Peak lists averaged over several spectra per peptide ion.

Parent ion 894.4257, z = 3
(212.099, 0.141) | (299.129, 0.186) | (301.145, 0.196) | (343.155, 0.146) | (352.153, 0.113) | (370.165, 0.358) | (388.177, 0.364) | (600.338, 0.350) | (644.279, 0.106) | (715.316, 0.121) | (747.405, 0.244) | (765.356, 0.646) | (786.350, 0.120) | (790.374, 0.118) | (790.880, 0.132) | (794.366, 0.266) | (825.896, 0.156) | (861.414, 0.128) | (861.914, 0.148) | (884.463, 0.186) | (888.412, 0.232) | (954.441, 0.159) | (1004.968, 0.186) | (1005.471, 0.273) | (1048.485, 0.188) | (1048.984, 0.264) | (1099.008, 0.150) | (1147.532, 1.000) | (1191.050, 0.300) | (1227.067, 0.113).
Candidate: ASAASPTSTDAAAAMSSATFHFPASAVR (0.90)
PTMs: none | Formula: C114H177N33O40S | Monoisotopic mass: 2680.2551 Da | Backbone bonds with an ion: 12 of 27
Ions assigned:
(212.099, 0.141) <b_3-H2O> | (299.129, 0.186) <?> | (301.145, 0.196) <b_4> | (343.155, 0.146) <?> | (352.153, 0.113) <?> | (370.165, 0.358) <b_5-H2O> | (388.177, 0.364) <b_5> | (600.338, 0.350) <y_6> | (644.279, 0.106) <?> | (715.316, 0.121) <?> | (747.405, 0.244) <y_7> | (765.356, 0.646) <?> | (786.350, 0.120) <?> | (790.374, 0.118) <y_15²⁺> | (790.880, 0.132) <y_15²⁺ 13C> | (794.366, 0.266) <?> | (825.896, 0.156) <y_16²⁺> | (861.414, 0.128) <y_17²⁺> | (861.914, 0.148) <y_17²⁺ 13C> | (884.463, 0.186) <y_8> | (888.412, 0.232) <prec-H2O³⁺> | (954.441, 0.159) <y_19²⁺> | (1004.968, 0.186) <y_20²⁺> | (1005.471, 0.273) <y_20²⁺ 13C> | (1048.485, 0.188) <y_21²⁺> | (1048.984, 0.264) <y_21²⁺ 13C> | (1099.008, 0.150) <y_22²⁺> | (1147.532, 1.000) <y_23²⁺> | (1191.050, 0.300) <y_24²⁺> | (1227.067, 0.113) <?>.

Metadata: Source species: Zea mays. Peptide fragmentation: CID.